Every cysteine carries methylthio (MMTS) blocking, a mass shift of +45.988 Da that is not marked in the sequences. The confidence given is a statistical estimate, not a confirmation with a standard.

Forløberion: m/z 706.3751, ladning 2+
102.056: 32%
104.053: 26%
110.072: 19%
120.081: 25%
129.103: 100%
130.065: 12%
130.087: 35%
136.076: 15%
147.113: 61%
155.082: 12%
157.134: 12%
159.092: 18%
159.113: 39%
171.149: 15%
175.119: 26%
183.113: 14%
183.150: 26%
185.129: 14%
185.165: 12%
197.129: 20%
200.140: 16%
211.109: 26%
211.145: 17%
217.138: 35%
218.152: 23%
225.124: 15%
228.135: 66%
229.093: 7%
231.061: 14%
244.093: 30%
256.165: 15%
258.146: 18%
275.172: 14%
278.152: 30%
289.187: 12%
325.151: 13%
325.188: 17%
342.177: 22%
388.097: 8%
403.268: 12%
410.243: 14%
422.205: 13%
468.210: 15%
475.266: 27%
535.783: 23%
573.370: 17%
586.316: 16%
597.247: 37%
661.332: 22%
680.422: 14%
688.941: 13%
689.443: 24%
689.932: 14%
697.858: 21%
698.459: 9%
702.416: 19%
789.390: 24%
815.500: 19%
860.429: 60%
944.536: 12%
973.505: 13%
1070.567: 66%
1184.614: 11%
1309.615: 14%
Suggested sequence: [Gln->pyro-Glu]-QLENELEGLKQK, probability 99%
Modifications: cyclisation to pyroglutamate on the N-terminus; Elemental formula: C61H102N16O22; Precursor mass error: +0.1 ppm; Explained intensity: 31%; Cleavages seen: 8 of 11; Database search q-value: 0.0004; Protein match: Serine/threonine-protein kinase MRCK alpha (Cdc42bpa, Q3UU96); Taxon: Mus musculus; Neutral mass: 1410.736 Da
Fragment matches: imm. E = 102.056, y1-18 = 129.103, y1-17 = 130.087, y1 = 147.113, a2 = 197.129, b2 = 225.124, y2-17 = 258.146, y2 = 275.172, y3 = 403.268, b4 = 468.210, y5 = 573.370, b5 = 597.247, parent-17^2+ = 697.858, y6 = 702.416, y7 = 815.500, y8 = 944.536

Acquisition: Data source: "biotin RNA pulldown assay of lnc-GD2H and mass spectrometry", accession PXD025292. Source species: Mus musculus. The sample: strain: C2C12; material: myoblast cell protein extract; treatment: biotinylated lnc-GD2H RNA pulldown; extract: streptavidin RNA pulldown, excised gel band. Protease: trypsin. What were the spectra measured on? Q Exactive.